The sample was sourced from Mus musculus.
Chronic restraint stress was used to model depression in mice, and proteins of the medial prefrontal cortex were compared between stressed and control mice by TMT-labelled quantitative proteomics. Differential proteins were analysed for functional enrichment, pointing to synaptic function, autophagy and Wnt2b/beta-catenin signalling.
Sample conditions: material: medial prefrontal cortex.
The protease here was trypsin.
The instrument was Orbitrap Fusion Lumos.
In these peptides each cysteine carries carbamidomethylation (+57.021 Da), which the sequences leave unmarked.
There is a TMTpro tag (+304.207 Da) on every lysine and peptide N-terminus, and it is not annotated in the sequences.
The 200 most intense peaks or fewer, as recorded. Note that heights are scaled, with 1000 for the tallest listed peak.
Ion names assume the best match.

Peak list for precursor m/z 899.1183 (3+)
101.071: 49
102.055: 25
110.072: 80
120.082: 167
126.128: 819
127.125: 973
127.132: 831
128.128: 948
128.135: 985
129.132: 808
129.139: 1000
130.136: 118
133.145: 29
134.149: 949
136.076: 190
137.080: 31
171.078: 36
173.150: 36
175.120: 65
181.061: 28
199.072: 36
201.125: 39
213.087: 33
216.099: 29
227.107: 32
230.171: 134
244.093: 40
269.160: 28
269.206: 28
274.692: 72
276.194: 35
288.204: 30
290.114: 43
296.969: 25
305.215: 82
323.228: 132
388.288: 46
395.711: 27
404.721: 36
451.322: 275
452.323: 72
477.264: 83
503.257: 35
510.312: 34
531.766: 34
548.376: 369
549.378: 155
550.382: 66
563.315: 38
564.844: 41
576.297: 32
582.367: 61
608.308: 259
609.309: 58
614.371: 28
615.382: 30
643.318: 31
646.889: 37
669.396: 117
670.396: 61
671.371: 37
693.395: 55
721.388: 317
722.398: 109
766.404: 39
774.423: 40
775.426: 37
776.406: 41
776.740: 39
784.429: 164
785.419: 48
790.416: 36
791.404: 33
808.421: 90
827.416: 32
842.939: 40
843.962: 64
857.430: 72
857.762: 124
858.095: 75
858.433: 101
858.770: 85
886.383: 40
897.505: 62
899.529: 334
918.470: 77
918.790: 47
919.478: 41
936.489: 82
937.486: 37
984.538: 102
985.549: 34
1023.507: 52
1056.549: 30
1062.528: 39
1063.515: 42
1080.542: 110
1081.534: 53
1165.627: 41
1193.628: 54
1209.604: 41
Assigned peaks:
mz,ion
451.322,y(1) +K
582.367,y(2) +M
669.396,y(3) +S
784.429,y(4) +D
897.505,y(5) +L
984.538,y(6) +S
477.264,b(2) +GD
608.308,b(3) +M
721.388,b(4) +I
808.421,b(5) +S
936.489,b(6) +Q
1023.507,b(7) +S
1080.542,b(8) +G
1193.628,b(9) +L
766.404,y(4)-H2O
790.416,b(5)-H2O
918.470,b(6)-H2O
1062.528,b(8)-H2O
1063.515,b(8)-NH3
693.395,a(4)
1165.627,a(9)
201.125,internal IS
216.099,internal SQ
101.071,imm. Q
102.055,imm. E
305.215,tag ion
126.128,reporter
127.125,reporter
127.132,reporter
128.128,reporter
128.135,reporter
129.132,reporter
129.139,reporter
130.136,reporter
133.145,reporter
134.149,reporter
452.323,y(1) isotope
609.309,b(3) isotope
670.396,y(3) isotope
919.478,b(6)-H2O isotope
937.486,b(6) isotope
985.549,y(6) isotope
Top candidate: GDMISQSGLSNSTESLDSMK
Confidence: 99%
Other possibilities: none
Mods: only the fixed ones
Chemical formula: C98[13C]14H189N25[15N]4O42S2
Precursor mass error: -0.2 ppm
Matched intensity: 72%
Backbone bonds with an ion: 14 of 19
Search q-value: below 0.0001
Organism: Mus musculus
Neutral mass: 2694.333 Da